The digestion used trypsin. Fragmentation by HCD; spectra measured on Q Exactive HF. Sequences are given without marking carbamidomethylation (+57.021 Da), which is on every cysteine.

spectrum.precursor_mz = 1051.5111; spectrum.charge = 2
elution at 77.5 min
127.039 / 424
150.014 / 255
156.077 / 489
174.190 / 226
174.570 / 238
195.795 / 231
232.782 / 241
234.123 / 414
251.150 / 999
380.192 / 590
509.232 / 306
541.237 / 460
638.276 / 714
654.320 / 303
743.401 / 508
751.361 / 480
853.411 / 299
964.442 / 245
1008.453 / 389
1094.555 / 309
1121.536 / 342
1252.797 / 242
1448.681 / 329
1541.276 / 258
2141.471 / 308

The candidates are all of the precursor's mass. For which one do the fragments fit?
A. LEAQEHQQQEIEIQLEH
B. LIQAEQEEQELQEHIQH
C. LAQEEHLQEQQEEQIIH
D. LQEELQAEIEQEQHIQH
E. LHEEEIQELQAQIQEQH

It's E: LHEEEIQELQAQIQEQH. The number of matched b and y ions is 2 for A, 2 for B, 1 for C, 2 for D and 13 for E.

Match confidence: 0.99
Fragment annotation: 251.150 is b2 | 638.276 is b5 | 380.192 is b3 | 156.077 is y1 | 751.361 is b6 | 541.237 is y4 | 1008.453 is b8 | 1121.536 is b9 | 1448.681 is b12 | 1094.555 is y9 | 509.232 is b4 | 654.320 is y5 | 853.411 is y7 | 964.442 is y8-NH3